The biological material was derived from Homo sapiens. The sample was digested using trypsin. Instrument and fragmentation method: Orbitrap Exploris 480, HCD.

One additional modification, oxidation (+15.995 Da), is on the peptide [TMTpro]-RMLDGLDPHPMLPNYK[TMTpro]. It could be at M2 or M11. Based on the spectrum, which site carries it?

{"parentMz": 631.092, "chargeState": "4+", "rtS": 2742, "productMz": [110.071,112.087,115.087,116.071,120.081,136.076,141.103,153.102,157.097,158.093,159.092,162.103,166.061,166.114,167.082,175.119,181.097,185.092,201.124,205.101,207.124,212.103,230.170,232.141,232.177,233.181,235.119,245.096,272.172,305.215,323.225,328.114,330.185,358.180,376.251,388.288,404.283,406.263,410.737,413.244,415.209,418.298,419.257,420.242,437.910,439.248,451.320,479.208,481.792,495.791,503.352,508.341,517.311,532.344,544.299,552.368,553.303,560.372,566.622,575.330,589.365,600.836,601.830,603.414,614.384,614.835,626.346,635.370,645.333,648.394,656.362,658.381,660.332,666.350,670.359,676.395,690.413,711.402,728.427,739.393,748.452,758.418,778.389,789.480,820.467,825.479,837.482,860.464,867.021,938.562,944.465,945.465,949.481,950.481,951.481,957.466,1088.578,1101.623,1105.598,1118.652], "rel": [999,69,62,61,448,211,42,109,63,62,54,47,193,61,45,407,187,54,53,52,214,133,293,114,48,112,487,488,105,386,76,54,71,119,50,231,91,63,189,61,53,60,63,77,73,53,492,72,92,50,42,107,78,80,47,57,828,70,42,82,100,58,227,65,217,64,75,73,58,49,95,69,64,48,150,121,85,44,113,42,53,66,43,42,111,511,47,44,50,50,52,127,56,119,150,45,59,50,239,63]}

Answer: M11 ([TMTpro]-RMLDGLDPHPM[Oxidation]LPNYK[TMTpro]). What is seen for b7^2 at 553.303, b8^2 at 601.830 and b7 at 1105.598 fits M11 and does not fit M2.

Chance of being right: 99%
Identified fragments:
y1	451.320
y2	614.384
y3	728.427
y4	825.479
y4^2	413.244
y5	938.562
b4	820.467
b4^2	410.737
b5^2	439.248
b6^2	495.791
b7	1105.598
b7^2	553.303
b8^2	601.830
b9^2	670.359
y3-NH3	711.402
y7-CH4SO	1118.652
b2-NH3	575.330
b5-NH3	860.464
b7-NH3	1088.578
b7-H2O^2	544.299
internal PM[Oxidation]L	358.180
internal PHPM[Oxidation]	479.208
imm(H)	110.071
imm(R-NH3)	112.087
imm(Y)	136.076
whole tag	305.215